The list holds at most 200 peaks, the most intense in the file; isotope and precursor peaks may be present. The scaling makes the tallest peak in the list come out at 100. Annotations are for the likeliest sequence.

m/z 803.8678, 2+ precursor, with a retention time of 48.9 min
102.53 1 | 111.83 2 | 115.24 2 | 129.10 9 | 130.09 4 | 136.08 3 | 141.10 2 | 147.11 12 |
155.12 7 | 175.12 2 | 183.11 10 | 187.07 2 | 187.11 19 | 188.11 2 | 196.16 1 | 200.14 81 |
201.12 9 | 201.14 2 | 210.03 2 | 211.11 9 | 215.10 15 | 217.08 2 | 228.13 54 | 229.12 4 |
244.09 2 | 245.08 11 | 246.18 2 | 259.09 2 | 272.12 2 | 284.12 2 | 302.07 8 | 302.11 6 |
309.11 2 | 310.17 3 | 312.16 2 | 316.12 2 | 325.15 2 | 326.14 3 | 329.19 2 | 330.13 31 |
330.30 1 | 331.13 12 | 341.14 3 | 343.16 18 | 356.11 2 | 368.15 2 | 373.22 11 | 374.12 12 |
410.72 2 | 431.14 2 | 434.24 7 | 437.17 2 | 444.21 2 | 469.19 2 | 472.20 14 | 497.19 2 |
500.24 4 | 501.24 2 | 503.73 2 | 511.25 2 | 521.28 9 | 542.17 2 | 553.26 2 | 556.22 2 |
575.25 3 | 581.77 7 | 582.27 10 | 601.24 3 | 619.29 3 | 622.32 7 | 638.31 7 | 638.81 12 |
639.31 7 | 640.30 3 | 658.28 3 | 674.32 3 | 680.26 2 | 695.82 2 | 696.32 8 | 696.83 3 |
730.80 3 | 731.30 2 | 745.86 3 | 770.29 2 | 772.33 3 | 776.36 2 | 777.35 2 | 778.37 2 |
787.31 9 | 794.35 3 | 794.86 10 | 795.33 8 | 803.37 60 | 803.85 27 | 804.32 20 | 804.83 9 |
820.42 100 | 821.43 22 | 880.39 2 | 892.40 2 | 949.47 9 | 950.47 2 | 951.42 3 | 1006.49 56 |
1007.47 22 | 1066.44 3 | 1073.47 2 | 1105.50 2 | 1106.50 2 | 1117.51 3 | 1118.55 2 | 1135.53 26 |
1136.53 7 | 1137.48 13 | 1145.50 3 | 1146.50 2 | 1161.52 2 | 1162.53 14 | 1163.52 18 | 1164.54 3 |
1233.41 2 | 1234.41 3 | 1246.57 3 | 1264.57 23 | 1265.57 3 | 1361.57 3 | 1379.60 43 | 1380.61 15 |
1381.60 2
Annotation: 129.10 (y1-H2O), 130.09 (y1-NH3), 147.11 (y1), 187.07 (internal EG), 200.14 (a2), 201.12 (internal LD-CO), 201.14 (a2 isotope), 211.11 (b2-NH3), 217.08 (internal DE-CO), 228.13 (b2), 229.12 (internal LD), 245.08 (internal DE), 246.18 (y2), 259.09 (internal EE), 284.12 (internal GEP), 316.12 (internal EEG), 325.15 (b3-H2O), 326.14 (b3-NH3), 343.16 (b3), 356.11 (internal DEE-H2O), 374.12 (internal DEE), 410.72 (y8^2+), 431.14 (internal DEEG), 434.24 (y4), 444.21 (a4), 472.20 (b4), 521.28 (y5), 575.25 (internal PTTSGM), 601.24 (b5), 622.32 (y6), 658.28 (b6), 770.29 (b7-NH3), 787.31 (b7), 794.86 (parent-H2O^2+), 820.42 (y8), 821.43 (y8 isotope), 949.47 (y9), 950.47 (y9 isotope), 1006.49 (y10), 1117.51 (y11-H2O), 1135.53 (y11), 1136.53 (y11 isotope), 1246.57 (y12-H2O), 1264.57 (y12), 1265.57 (y12 isotope), 1379.60 (y13), 1380.61 (y13 isotope), 1381.60 (y13 2nd isotope)
Candidates: {"NLDEEGEPTTSGMVK": 0.99}
Molecular formula: C65H107N17O28S; Monoisotopic mass: 1605.7192 Da; Bonds covered: 11 of 14; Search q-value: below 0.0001; Neutral mass: 1605.721 Da
Probable co-eluting peptide: DVDIGVNDHGANSYK (2+), giving 215.10 (b2), 310.17 (y2), 330.13 (b3), 500.24 (b5), 511.25 (y4), 639.31 (y6), 776.36 (y7), 1161.52 (y11)

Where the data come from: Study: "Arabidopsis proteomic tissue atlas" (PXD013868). Species: Arabidopsis thaliana. Sample conditions: strain: Columbia-0; genotype: wild type. The proteins had been digested by trypsin. Fragmentation: HCD; instrument: Q Exactive HF.